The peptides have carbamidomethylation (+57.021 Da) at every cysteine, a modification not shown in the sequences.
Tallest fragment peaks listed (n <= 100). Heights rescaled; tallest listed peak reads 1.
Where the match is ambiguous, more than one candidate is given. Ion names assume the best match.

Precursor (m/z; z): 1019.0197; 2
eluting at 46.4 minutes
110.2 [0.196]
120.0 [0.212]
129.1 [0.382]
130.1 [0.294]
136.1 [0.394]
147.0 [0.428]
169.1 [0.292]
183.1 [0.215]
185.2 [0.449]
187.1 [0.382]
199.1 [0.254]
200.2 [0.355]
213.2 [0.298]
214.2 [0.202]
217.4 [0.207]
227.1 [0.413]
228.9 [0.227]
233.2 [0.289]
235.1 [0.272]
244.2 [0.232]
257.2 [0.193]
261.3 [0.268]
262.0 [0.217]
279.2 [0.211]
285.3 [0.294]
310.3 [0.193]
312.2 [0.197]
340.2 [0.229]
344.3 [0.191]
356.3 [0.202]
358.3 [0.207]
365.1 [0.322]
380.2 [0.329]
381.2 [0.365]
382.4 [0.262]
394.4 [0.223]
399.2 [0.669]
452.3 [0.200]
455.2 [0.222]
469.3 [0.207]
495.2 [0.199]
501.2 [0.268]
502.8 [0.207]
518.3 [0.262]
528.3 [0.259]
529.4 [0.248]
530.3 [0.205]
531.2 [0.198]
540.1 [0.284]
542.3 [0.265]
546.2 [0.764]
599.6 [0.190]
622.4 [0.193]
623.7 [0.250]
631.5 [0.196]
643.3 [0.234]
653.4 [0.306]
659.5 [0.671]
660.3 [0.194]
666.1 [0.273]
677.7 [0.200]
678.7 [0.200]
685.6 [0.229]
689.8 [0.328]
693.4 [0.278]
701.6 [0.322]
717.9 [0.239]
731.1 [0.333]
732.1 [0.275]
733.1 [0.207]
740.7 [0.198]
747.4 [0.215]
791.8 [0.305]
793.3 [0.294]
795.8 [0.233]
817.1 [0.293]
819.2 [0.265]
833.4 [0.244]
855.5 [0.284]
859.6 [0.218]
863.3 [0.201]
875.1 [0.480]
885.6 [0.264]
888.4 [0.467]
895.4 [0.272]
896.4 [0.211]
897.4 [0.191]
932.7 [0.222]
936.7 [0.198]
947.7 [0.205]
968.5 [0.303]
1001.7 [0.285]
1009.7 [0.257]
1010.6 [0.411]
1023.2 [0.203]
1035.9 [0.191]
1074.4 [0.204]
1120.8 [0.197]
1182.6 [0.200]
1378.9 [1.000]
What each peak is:
m/z 147.0: y1 +K
m/z 310.3: y2 +Y
m/z 1182.6: y10
m/z 1378.9: y12 +PV
m/z 689.8: y12++
m/z 888.4: y15++ +HFL
m/z 262.0: b2 +FN
m/z 399.2: b3 +H
m/z 546.2: b4 +F
m/z 659.5: b5 +L
m/z 855.5: b7 +PV
m/z 968.5: b8 +I
m/z 129.1: y1-H2O
m/z 693.4: y6-NH3
m/z 244.2: b2-H2O
m/z 381.2: b3-H2O
m/z 528.3: b4-H2O
m/z 518.3: a4
m/z 110.2: imm. H
m/z 136.1: imm. Y
m/z 660.3: b5 M+1
ID: FNHFLPVIDEDISSIYK (0.99)
Modified residues: none
Formula: C96H141N21O28
Precursor mass error: -0.3 ppm
Matched intensity: 29%
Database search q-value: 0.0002
Protein match: Dihydrolipoyl dehydrogenase (lpdA, P57303)
Protein positions: 207-223
Precursor neutral mass: 2036.025 Da

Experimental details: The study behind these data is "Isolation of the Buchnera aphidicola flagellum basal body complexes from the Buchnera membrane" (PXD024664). The sample derives from Buchnera aphidicola str. APS (Acyrthosiphon pisum). Tests a procedure to isolate flagellum basal body complexes from the membrane of the aphid endosymbiont Buchnera aphidicola. Samples were taken at five successive purification steps (lysate, pH 10, first spin, third spin, final pellet) and analysed by proteomics to follow the enrichment of flagellum-related proteins. Sample details: strain: APS (symbiont of Acyrthosiphon pisum); material: Buchnera cells isolated from pea aphids; host: Acyrthosiphon pisum line LSR1, 4th instar. Enzyme: trypsin. Data were collected on Orbitrap Fusion. Fragment tolerance: 0.5 m/z.